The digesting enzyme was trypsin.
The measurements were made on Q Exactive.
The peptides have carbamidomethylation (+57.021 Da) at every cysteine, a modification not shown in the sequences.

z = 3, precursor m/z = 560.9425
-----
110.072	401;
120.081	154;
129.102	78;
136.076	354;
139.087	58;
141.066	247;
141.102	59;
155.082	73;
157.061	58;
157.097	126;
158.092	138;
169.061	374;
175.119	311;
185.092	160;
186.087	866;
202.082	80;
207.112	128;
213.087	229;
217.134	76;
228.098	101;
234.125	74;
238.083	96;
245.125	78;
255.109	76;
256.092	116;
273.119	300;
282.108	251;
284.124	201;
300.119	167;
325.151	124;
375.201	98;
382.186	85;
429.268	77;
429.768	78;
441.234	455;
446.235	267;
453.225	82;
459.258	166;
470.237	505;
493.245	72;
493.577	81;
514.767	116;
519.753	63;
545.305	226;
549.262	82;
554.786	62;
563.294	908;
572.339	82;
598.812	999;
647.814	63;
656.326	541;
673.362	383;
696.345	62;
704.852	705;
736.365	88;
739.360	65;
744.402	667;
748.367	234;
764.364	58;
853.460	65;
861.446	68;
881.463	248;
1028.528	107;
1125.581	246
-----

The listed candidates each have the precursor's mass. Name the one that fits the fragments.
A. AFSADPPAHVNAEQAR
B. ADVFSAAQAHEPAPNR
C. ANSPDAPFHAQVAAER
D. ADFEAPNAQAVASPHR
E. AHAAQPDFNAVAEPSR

The answer is C.

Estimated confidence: 0.99
Peak labels: 110.07 is immonium H, 120.08 is immonium F, 157.10 is int SP-CO, 158.09 is a(2), 169.06 is b(2)-NH3, 175.12 is y(1), 185.09 is int SP, 186.09 is b(2), 202.08 is int NS, 213.09 is int PD, 245.13 is a(3), 255.11 is b(3)-H2O, 256.09 is b(3)-NH3, 273.12 is b(3), 282.11 is int SPD-H2O, 284.12 is int PDA, 300.12 is int SPD, 375.20 is y(3), 382.19 is int PFH, 441.23 is y(8)++, 446.24 is y(4), 453.23 is int APFH, 470.24 is y(13)+++, 514.77 is y(9)++, 545.31 is y(5), 554.79 is y(10)-NH3++, 563.29 is y(10)++, 598.81 is y(11)++, 647.81 is y(12)-NH3++, 656.33 is y(12)++, 673.36 is y(6), 696.35 is y(13)-NH3++, 704.85 is y(13)++, 739.36 is y(14)-H2O++, 744.40 is y(7), 748.37 is y(14)++, 881.46 is y(8), 1028.53 is y(9), 1125.58 is y(10)